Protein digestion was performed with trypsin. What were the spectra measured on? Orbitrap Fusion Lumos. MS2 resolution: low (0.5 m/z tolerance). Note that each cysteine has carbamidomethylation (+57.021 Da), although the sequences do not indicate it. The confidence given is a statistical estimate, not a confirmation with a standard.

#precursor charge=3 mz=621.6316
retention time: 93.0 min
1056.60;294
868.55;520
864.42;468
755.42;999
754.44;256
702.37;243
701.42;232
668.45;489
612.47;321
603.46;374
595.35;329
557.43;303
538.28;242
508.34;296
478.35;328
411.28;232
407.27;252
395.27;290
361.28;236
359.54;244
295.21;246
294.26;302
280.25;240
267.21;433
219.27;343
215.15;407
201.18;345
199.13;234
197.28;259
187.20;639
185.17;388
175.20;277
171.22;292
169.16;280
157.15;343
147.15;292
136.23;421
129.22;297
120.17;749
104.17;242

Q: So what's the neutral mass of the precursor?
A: First m/z − 1.00728, then × 3: 1861.873 Da.

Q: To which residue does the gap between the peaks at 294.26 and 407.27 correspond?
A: Difference 113.01, in line with leucine or isoleucine (L/I) (residue mass 113.08).

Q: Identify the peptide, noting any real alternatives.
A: YMAGDPTAGMLSGGFLFK (confident)

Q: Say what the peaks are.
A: 147.15 is y1; 294.26 is y2; 407.27 is y3; 668.45 is y6; 755.42 is y7; 868.55 is y8; 1056.60 is y10; 538.28 is b5; 864.42 is b9; 129.22 is y1-H2O; 267.21 is a2; 395.27 is a4; 104.17 is imm M; 120.17 is imm F; 136.23 is imm Y

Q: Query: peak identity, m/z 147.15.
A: Ion y1 is the peak at m/z 147.15: the last residue (K), charge 1+.

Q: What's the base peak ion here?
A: Identity of m/z 755.42: y7 - the last 7 residues (SGGFLFK), charge 1+.

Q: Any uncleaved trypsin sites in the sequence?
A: No site was missed.